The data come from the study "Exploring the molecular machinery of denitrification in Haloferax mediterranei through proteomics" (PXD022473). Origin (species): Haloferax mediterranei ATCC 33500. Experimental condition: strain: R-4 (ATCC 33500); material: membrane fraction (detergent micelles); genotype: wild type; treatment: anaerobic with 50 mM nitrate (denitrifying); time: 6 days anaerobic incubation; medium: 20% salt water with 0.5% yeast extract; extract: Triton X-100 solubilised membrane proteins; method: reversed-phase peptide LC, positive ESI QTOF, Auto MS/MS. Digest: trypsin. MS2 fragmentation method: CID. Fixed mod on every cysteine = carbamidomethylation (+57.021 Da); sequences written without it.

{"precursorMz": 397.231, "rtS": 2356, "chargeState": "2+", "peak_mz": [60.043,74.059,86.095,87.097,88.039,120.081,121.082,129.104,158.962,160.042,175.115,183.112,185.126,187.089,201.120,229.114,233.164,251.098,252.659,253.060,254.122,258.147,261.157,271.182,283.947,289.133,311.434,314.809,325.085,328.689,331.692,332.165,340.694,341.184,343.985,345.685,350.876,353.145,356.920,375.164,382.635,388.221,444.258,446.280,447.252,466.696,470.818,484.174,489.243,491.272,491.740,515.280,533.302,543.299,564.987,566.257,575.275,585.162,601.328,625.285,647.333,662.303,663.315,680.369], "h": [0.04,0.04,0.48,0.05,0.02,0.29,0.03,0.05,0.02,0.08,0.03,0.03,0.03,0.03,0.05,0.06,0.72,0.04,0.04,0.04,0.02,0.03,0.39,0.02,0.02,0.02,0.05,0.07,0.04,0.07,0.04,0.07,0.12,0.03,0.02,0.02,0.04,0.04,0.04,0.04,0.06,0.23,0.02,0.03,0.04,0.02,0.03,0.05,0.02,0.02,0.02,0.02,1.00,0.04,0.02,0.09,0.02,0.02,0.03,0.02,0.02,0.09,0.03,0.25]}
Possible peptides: {"LFSGTIR": "45%"}
Explained peaks: y4 = 446.280, y5 +S = 533.302, y6 +F = 680.369, y6(2+) = 340.694, b2 +LF = 261.157, y5-H2O(2+) = 258.147, b6-H2O = 601.328, a2 = 233.164, precursor-H2O(2+) = 388.221, imm S = 60.043, imm T = 74.059, imm L/I = 86.095, imm F = 120.081, imm F+i = 121.082